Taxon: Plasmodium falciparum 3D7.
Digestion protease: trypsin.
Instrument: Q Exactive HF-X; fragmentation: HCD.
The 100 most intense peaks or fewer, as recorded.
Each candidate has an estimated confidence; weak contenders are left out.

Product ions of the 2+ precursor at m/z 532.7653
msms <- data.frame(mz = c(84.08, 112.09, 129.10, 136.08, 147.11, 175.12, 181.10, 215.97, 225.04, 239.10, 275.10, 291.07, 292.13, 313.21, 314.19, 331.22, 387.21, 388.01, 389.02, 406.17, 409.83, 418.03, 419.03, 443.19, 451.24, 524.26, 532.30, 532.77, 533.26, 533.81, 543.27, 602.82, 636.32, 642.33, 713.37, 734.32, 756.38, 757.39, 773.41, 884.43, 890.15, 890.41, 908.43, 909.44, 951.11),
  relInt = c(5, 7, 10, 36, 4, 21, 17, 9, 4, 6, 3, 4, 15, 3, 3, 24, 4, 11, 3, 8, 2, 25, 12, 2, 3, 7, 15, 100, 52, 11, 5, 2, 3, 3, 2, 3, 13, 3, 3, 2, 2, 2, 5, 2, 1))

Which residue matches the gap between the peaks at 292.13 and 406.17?
The residue mass of asparagine (N) is 114.04, which matches the gap of 114.04.

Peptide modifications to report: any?
Modifications to report: none.

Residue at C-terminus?
Arginine (R).

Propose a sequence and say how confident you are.
YQNVNDRR
Confidence in the match: 98%
Other candidates: none

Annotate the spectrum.
y1 +R (175.12) | y2 +R (331.22) | y6 (773.41) | y6 2+ (387.21) | y7 2+ +Q (451.24) | b2 +YQ (292.13) | b3 +N (406.17) | b7 (890.41) | y2-H2O (313.21) | y2-NH3 (314.19) | y4-NH3 (543.27) | y5-NH3 (642.33) | y6-NH3 (756.38) | y7-NH3 (884.43) | b2-NH3 (275.10) | p-NH3 2+ (524.26) | p 2+ (532.77) | internal NVND (443.19) | imm R-NH3 (112.09) | imm Y (136.08) | y6-NH3 iso1 (757.39)